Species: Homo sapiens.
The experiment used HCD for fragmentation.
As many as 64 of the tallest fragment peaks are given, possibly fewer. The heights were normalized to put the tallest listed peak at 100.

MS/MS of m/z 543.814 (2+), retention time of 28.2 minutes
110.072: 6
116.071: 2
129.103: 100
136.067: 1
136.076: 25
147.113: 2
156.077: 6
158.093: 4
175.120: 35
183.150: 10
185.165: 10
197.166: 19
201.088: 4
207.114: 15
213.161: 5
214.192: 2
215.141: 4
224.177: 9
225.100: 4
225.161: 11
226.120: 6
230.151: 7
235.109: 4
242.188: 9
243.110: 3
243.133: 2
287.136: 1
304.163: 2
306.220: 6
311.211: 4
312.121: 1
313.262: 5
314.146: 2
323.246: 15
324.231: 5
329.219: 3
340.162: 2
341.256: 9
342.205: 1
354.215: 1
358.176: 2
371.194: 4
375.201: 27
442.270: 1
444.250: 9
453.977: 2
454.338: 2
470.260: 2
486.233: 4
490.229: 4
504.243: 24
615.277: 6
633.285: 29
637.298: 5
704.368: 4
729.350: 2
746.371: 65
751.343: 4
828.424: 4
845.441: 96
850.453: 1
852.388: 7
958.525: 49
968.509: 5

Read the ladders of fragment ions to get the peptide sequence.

The precursor is at m/z 543.814, its charge is 2+, and its neutral mass is 1085.613 Da.

y ions read from the C-terminal end; the starting point is water plus a proton (19.018):
y1 175.120: +156.102 = R
y2 304.163: +129.043 = E
y3 375.201: +71.038 = A
y4 504.243: +129.042 = E
y5 633.285: +129.042 = E
y6 746.371: +113.086 = L/I
y7 845.441: +99.070 = V
y8 958.525: +113.084 = L/I
Last y ion to MH+: 128.10 = K

Start at 1.007 (a proton) and follow the b series from the N-terminus:
b2 242.188: +241.181 = perhaps K + L/I (order unknown)
b3 341.256: +99.068 = V
b4 454.338: +113.082 = L/I

Result: KLVIEEAER, 1085.608 Da (calculated). Telling L from I takes more than these masses.

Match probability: 0.99
Peak identities: y1-NH3 158.09 | y1 175.12 | internal LV-CO 185.17 | internal EA 201.09 | internal LV 213.16 | a2 214.19 | internal IE-CO 215.14 | b2-H2O 224.18 | b2-NH3 225.16 | b2 242.19 | internal IE 243.13 | y2-NH3 287.14 | y2 304.16 | a3 313.26 | b3-H2O 323.25 | b3-NH3 324.23 | b3 341.26 | internal VIE 342.21 | y3-NH3 358.18 | y3 375.20 | b4 454.34 | y4-H2O 486.23 | y4 504.24 | y5-H2O 615.28 | y5 633.29 | y6-NH3 729.35 | y6 746.37 | y7 845.44 | y8 958.53